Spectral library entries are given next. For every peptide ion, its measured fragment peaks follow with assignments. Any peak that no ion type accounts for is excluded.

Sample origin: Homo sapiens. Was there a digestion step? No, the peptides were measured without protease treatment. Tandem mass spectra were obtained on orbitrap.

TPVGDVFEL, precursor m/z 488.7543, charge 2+
70.066,22% Imm-P
72.082,28% Imm-V
84.045,19% Imm-E-H2O
86.097,100% Imm-L/I
102.055,49% Imm-E
120.081,75% Imm-F
132.102,91% y1
169.134,4% int. PV-CO
197.129,21% int. PV
199.109,5% b2
243.134,37% y2-H2O
272.125,5% int. VGD
277.119,5% int. FE
298.177,6% b3
369.178,26% int. PVGD
452.214,10% b5-H2O
468.242,4% int. PVGDV
470.225,26% b5
541.296,27% a6
551.285,10% b6-H2O
569.291,42% b6
698.351,7% b7-H2O
716.358,7% b7
845.401,6% b8
P(correct): 0.99

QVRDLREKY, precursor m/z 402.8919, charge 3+
84.081,26% Imm-K-NH3
86.097,19% Imm-L/I
102.056,4% Imm-E
136.076,79% Imm-Y
182.082,26% y1
270.192,3% int. LR
345.703,7% y5-H2O^2
384.235,3% b3
397.218,6% parent-NH3^3
399.238,5% int. LRE
482.235,22% b4-NH3
499.263,76% b4
504.290,4% b8-H2O^2
527.331,17% int. LREK
539.802,3% y8^2
595.321,16% y4
691.379,22% y5-NH3
708.404,100% y5
880.465,8% b7-NH3
897.492,15% b7
1008.561,28% b8-NH3
1025.588,44% b8
1206.665,29% parent
P(correct): 0.99

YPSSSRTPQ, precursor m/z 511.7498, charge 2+
74.061,2% Imm-T
84.045,1% Imm-Q-NH3
136.076,34% Imm-Y
147.077,3% y1
157.097,5% int. PS-CO
185.093,8% int. PS
233.129,13% a2
244.130,10% y2
261.124,9% b2
421.709,2% y8-NH3^2
588.313,8% y5
616.310,1% int. PSSSRT
675.343,27% y6
744.359,4% y7-H2O
745.349,3% y7-NH3
762.374,74% y7
841.415,12% y8-H2O
859.429,100% y8
P(correct): 0.99

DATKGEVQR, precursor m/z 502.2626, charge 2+
72.082,3% Imm-V
74.061,7% Imm-T
84.045,3% Imm-E-H2O
84.082,4% Imm-K-NH3
101.072,1% Imm-Q
102.056,3% Imm-E
145.098,3% int. AT-CO
159.077,12% a2
173.093,2% int. AT
175.120,9% y1
187.072,13% b2
201.123,7% int. EV-CO
212.141,4% int. TK-H2O
229.119,2% int. EV
230.150,10% int. TK
288.119,3% b3
303.178,2% y2
402.246,7% y3
531.286,6% y4
571.287,1% y5-NH3
588.311,80% y5
602.277,2% b6
699.379,7% y6-NH3
716.406,47% y6
799.437,5% y7-H2O
817.454,35% y7
870.482,5% y8-H2O
888.490,18% y8
1003.522,100% parent
P(correct): 0.99